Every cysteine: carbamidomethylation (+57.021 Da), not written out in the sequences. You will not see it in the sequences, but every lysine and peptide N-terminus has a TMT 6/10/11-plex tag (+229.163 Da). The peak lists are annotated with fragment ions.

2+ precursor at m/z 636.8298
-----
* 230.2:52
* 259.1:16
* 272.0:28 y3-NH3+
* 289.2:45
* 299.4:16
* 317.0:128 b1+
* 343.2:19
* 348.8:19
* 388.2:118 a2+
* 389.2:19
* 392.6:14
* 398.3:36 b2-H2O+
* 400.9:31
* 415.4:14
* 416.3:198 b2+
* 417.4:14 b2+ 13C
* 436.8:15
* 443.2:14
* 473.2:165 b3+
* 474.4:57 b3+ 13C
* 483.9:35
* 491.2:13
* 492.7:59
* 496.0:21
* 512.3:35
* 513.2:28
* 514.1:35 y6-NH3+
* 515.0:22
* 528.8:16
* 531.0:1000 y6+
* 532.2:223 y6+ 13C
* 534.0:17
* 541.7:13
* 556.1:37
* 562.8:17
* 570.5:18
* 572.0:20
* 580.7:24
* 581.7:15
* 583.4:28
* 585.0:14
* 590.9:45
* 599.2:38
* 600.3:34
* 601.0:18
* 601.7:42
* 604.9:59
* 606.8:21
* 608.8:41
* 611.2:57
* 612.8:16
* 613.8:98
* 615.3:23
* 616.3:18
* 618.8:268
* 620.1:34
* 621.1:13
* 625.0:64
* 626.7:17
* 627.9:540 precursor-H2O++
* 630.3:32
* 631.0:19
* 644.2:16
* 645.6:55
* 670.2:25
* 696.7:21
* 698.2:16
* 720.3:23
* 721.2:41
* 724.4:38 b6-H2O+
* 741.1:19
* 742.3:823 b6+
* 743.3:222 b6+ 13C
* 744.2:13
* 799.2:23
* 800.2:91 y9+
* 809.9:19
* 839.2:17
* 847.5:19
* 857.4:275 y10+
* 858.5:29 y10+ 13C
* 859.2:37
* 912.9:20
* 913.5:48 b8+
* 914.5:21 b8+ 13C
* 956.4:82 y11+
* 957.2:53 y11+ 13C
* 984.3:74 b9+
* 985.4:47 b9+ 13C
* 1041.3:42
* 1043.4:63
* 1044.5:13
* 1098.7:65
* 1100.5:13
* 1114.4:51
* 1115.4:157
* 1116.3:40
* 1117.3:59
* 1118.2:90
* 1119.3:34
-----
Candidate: SVGPGDGNAGGR, 99%
Modifications: only the fixed ones; Formula: C48[13C]4H86N17[15N]O19; Precursor mass error: +2.3 ppm; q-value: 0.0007; From protein: Ankyrin repeat domain-containing protein SOWAHC (Sowahc, Q8C0J6); Location: 211-222; Measured neutral mass: 1271.645 Da; Stretches of unproven order: P4-D6, G7-N8, G10-R12

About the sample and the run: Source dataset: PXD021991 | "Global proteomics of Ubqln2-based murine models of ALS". Organisms in this study: Homo sapiens and Mus musculus. Experimental condition: material: hippocampus; tmt channels: Ubqln2 knockout and wild type littermates mixed; method: TMT10-plex SPS-MS3, Orbitrap Fusion; fraction: 8. The digesting enzyme was trypsin. Fragmented using CID. Fragment m/z values are accurate only to about 0.5.